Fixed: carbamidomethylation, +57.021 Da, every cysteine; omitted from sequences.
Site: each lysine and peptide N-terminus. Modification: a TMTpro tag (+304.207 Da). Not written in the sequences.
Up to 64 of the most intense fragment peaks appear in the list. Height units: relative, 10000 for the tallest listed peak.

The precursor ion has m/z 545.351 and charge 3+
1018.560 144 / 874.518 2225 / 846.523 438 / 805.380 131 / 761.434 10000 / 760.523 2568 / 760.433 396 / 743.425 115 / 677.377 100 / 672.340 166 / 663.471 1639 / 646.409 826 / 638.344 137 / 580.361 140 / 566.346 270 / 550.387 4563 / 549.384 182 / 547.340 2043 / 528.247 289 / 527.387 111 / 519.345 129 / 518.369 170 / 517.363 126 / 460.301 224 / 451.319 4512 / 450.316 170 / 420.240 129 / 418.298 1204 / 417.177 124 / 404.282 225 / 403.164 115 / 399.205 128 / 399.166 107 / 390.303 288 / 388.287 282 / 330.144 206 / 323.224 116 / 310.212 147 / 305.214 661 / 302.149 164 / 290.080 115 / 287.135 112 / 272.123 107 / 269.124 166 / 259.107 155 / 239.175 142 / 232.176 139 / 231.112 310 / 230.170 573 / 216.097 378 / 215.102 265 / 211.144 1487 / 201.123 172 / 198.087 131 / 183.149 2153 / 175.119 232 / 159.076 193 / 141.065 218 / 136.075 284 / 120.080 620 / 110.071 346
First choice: LEVDIPLVK
Conf.: 0.99
Modified residues: only the fixed ones; Formula: C64[13C]14H134N12[15N]4O20; Monoisotopic mass: 1633.0311 Da; Explained intensity: 80%; Cleavages seen: 8 of 8; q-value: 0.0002; Organism: Mus musculus
Ions assigned: 183.149 is internal-IP-CO, 211.144 is internal-IP, 215.102 is internal-VD, 305.214 is tag ion, 310.212 is internal-PLV, 390.303 is a1, 418.298 is b1, 451.319 is y1, 519.345 is a2, 547.340 is b2, 550.387 is y2, 646.409 is b3, 663.471 is y3, 743.425 is b4-H2O, 760.523 is y4, 761.434 is b4, 846.523 is a5, 874.518 is b5

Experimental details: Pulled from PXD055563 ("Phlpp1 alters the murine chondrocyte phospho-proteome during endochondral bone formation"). Taxon: Mus musculus. Sample conditions: material: chondrocytes; extract: total protein (unenriched); fraction: 10. Proteolysis: trypsin. Run on Orbitrap Fusion Lumos.